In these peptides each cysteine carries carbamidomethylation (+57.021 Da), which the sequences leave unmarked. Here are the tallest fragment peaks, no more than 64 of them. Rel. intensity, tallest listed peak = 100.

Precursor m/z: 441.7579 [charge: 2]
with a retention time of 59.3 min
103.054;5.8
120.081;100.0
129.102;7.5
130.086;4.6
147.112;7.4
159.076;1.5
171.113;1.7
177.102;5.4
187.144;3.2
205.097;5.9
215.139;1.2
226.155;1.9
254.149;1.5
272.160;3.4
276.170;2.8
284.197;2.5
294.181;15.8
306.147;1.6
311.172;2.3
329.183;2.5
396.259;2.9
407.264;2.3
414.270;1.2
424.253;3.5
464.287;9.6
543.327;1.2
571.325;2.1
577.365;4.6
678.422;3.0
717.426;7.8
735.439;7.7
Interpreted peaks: 120.081 is immonium F; 129.102 is y1-H2O; 130.086 is y1-NH3; 147.112 is y1; 159.076 is int(GT); 171.113 is int(LG); 177.102 is a2; 187.144 is int(TL-CO); 205.097 is b2; 215.139 is int(TL); 254.149 is int(GTL-H2O); 272.160 is int(GTL); 276.170 is y2-H2O; 284.197 is int(LGL); 294.181 is y2; 306.147 is b3; 329.183 is int(GTLG); 407.264 is y3; 464.287 is y4; 571.325 is b6-H2O; 577.365 is y5; 678.422 is y6; 717.426 is y7-H2O; 735.439 is y7
Interpretation: FGTLGLFK, 0.99
Modifications: none
Share of listed intensity explained: 92%
Backbone bonds with an ion: 7 of 7
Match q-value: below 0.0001
Protein match: Selenium-dependent molybdenum hydroxylase 1 (HMPREF9195_00863, A0AA87NTT9)
Observed mass: 881.501 Da

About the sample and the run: Experimental condition: material: cell pellet. The protease here was trypsin. The instrument used was Q Exactive.